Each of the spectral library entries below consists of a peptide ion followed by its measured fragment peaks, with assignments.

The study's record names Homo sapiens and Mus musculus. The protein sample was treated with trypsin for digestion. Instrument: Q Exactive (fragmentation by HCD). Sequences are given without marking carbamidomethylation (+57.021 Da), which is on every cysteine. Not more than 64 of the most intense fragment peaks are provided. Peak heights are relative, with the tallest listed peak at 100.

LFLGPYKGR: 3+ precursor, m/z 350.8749
ion 73.0848: 6
ion 74.0609: 3
ion 84.0450: 3
ion 84.0814: 18 = K-NH3 immonium
ion 86.0971: 100 = L/I immonium
ion 101.0603: 2
ion 104.0533: 4
ion 110.0717: 8
ion 112.0873: 4 = R-NH3 immonium
ion 120.0811: 62 = F immonium
ion 129.1025: 19
ion 130.0865: 8
ion 135.0920: 4
ion 136.0759: 15 = Y immonium
ion 147.1129: 13
ion 171.1494: 2
ion 175.1191: 17 = y1
ion 183.1495: 6
ion 185.1650: 47
ion 201.1238: 4
ion 211.1443: 4
ion 213.1603: 9
ion 218.1498: 5
ion 219.1494: 3
ion 233.1294: 3
ion 233.1648: 9 = a2
ion 237.1234: 24
ion 239.1508: 2
ion 242.6658: 11
ion 243.1675: 39
ion 251.1014: 3
ion 253.0929: 3
ion 257.1607: 2
ion 261.6630: 3
ion 265.1183: 10
ion 267.1490: 3
ion 274.1872: 6
ion 278.1531: 3
ion 310.6797: 8 = y5++
ion 332.1960: 4
ion 333.1812: 2
ion 333.2177: 3
ion 339.1907: 10 = y6++
ion 345.1973: 17 = precursor-NH3+++
ion 368.8674: 4
ion 378.6873: 3
ion 381.2140: 3
ion 387.2721: 5
ion 388.2736: 8
ion 395.7326: 2 = y7++
ion 402.7111: 10
ion 403.2044: 3
ion 407.2080: 4
ion 421.2323: 2
ion 435.2302: 2
ion 468.3029: 2
ion 476.2451: 17
ion 484.3246: 15
ion 485.3276: 44
ion 486.3298: 50
ion 541.3200: 2
ion 554.2610: 2
ion 620.3539: 2 = y5
ion 677.3726: 5 = y6
P(correct): 95%

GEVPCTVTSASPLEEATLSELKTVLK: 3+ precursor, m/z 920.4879
ion 200.1030: 16
ion 201.1242: 17
ion 230.0956: 24
ion 258.0896: 64
ion 260.1965: 18 = y2
ion 273.1232: 19
ion 286.1391: 16 = b3
ion 301.1183: 21
ion 313.1878: 21
ion 359.1377: 26 = int(PCT)
ion 388.0992: 29
ion 430.1586: 21
ion 440.1977: 17
ion 458.2081: 29 = int(VPCT)
ion 460.3125: 16 = y4
ion 469.2306: 15 = int(PLEE)
ion 473.1893: 16
ion 475.2267: 14
ion 501.1830: 45
ion 517.2977: 14
ion 559.2553: 14 = int(PCTVT)
ion 572.2191: 70
ion 643.2557: 66
ion 650.3406: 14
ion 717.3262: 15
ion 756.3405: 28
ion 786.3406: 21
ion 798.4798: 100
ion 802.4376: 16
ion 804.3471: 18
ion 825.4435: 80 = y23+++
ion 830.5356: 14 = y7
ion 835.9857: 41 = y15++
ion 879.5024: 30 = y16++
ion 885.3076: 13
ion 903.4595: 16
ion 911.5063: 33
ion 915.4997: 16
ion 917.5685: 50 = y8
ion 922.4493: 34
ion 958.5404: 24 = y18++
ion 959.0348: 36 = y18++ M+1
ion 982.4932: 21
ion 984.3608: 23
ion 985.3766: 15
ion 1009.0605: 66 = y19++
ion 1025.5801: 37
ion 1030.6698: 20
ion 1058.5920: 22 = y20++
ion 1083.4247: 18
ion 1109.1140: 42 = y21++
ion 1131.7012: 26 = y10
ion 1132.7317: 17
ion 1189.6295: 14
ion 1196.5383: 16
ion 1202.7360: 15 = y11
ion 1237.6707: 45 = y23++
ion 1298.6708: 52 = b25-NH3++
ion 1315.8031: 79
ion 1331.7778: 19 = y12
ion 1460.8085: 19 = y13
ion 1527.8145: 21
ion 1670.9530: 40 = y15
ion 1758.9670: 18
P(correct): 99%

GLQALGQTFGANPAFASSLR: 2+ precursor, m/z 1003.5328
ion 143.1177: 11 = a2
ion 147.1131: 4
ion 171.1124: 12 = b2
ion 175.1194: 18 = y1
ion 183.1479: 4
ion 187.1445: 5
ion 197.1294: 3
ion 200.1026: 6 = int(QA)
ion 234.9319: 5
ion 242.1497: 11 = int(LQ)
ion 287.1324: 4 = int(GQT)
ion 299.1397: 4
ion 299.1716: 62 = b3
ion 313.1874: 4 = int(LQA)
ion 325.1877: 6
ion 327.2386: 3
ion 332.1923: 4
ion 342.2139: 4 = a4
ion 353.1819: 18 = b4-NH3
ion 355.2353: 4
ion 367.2357: 4
ion 370.2083: 62 = b4
ion 375.2333: 6 = y3
ion 412.2547: 4
ion 427.2293: 3
ion 438.2705: 12
ion 446.2633: 4
ion 455.2960: 15 = a5
ion 462.2682: 14 = y4
ion 483.2938: 15 = b5
ion 513.2665: 17
ion 533.3043: 23 = y5
ion 538.2601: 4
ion 600.3226: 4
ion 633.3442: 4
ion 651.3405: 5 = b7-NH3
ion 668.3815: 4 = b7
ion 680.3714: 17 = y6
ion 684.4259: 4
ion 751.4072: 4 = y7
ion 753.3679: 5 = y15-H2O++
ion 848.4638: 61 = y8
ion 870.0718: 11
ion 909.4716: 6 = y18-H2O++
ion 944.4692: 4
ion 962.5082: 33 = y9
ion 972.9731: 4
ion 1033.5330: 13 = y10
ion 1044.5016: 6
ion 1090.5634: 64 = y11
ion 1097.5061: 23
ion 1237.6316: 49 = y12
ion 1297.6134: 5
ion 1338.6804: 51 = y13
ion 1396.6869: 6
ion 1449.7002: 5 = y14-NH3
ion 1466.7214: 23 = y14
ion 1505.7372: 12 = y15-H2O
ion 1507.7169: 5
ion 1523.7605: 100 = y15
ion 1636.8528: 19 = y16
ion 1637.8477: 21 = y16 M+1
ion 1707.8990: 5 = y17
ion 1708.8959: 11 = y17 M+1
P(correct): 99%